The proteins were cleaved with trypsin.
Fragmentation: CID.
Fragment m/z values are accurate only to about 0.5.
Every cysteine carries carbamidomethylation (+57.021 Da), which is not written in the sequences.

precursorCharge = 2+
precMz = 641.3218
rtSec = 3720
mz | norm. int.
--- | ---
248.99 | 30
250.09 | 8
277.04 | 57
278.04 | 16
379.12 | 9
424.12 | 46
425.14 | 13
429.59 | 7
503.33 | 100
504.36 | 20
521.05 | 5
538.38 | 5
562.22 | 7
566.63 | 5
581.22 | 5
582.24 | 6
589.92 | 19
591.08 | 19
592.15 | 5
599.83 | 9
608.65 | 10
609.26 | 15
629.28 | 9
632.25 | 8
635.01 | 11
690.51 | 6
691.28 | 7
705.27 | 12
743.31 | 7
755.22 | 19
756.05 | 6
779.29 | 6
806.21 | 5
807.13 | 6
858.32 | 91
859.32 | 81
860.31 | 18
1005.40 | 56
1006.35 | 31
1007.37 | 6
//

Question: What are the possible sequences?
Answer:
1. FEFPAVDTLDK	99%

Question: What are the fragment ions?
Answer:
591.08  y5
858.32  y8
429.59  y8++
1005.40  y9
503.33  y9++
277.04  b2
424.12  b3
521.05  b4
592.15  b5
691.28  b6
806.21  b7
743.31  y7-H2O
248.99  a2
632.25  parent-H2O++
425.14  b3 iso1
1006.35  y9 iso1

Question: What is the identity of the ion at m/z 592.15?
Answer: The annotation at m/z 592.15 is b5, which stands for the first 5 residues (FEFPA), charge 1+.

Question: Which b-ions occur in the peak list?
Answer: b2, b3, b4, b5, b6 and b7.

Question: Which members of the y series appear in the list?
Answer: y5, y8 and y9.

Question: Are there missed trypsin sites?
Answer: Zero missed sites.